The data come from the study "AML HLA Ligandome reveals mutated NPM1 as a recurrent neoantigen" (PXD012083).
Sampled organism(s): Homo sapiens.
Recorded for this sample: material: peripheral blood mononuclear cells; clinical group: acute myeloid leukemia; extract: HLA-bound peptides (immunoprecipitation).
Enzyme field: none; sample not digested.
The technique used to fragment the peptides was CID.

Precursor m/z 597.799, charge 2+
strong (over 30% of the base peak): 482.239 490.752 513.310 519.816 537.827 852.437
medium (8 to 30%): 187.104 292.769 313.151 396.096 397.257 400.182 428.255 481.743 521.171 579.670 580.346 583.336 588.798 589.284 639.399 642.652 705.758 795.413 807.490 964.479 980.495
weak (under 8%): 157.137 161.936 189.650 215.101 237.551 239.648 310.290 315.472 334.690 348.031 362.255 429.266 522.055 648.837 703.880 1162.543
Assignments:
- 397.26: y3
- 583.34: y4
- 795.41: y6
- 852.44: y7
- 980.50: y8
- 490.75: y8²⁺
- 215.10: b2
- 400.18: b4
- 481.74: y8-H2O²⁺
- 482.24: y8-NH3²⁺
- 588.80: precursor-H2O²⁺
- 589.28: precursor-NH3²⁺
Putative peptide: DVQGPDWHLK
Confidence: 0.99
Formula: C54H79N15O16; Calculated mass: 1193.5829 Da; Intensity explained: 38%; Cleavages seen: 5 of 9; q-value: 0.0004; From protein: Neuroblast differentiation-associated protein AHNAK (AHNAK, Q09666); Neutral mass: 1193.583 Da; Residues whose order the peaks leave open: D1-V2, P5-D6, H8-K10